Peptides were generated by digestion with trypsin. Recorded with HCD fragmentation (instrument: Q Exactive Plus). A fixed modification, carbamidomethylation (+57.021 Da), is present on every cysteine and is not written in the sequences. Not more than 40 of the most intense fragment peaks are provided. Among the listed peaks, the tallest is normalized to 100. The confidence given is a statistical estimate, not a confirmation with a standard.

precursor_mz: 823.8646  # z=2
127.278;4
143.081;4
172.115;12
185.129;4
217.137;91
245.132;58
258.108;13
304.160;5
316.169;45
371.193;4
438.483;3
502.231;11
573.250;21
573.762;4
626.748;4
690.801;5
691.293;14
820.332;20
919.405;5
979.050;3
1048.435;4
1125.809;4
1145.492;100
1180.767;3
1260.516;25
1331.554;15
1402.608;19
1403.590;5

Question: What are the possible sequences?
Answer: MLAADPEVEEEEER, probability 99%

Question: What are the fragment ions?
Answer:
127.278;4 n/a
143.081;4 internal-AA
172.115;12 n/a
185.129;4 internal-LA
217.137;91 a2
245.132;58 b2
258.108;13 internal-AAD
304.160;5 y2
316.169;45 b3
371.193;4 internal-LAAD
438.483;3 n/a
502.231;11 b5
573.250;21 y9(2+)
573.762;4 n/a
626.748;4 n/a
690.801;5 n/a
691.293;14 y5
820.332;20 y6
919.405;5 y7
979.050;3 n/a
1048.435;4 y8
1125.809;4 n/a
1145.492;100 y9
1180.767;3 n/a
1260.516;25 y10
1331.554;15 y11
1402.608;19 y12
1403.590;5 n/a

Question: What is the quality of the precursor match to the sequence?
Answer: Since the calculated m/z is 823.8643, the error works out to +0.3 ppm.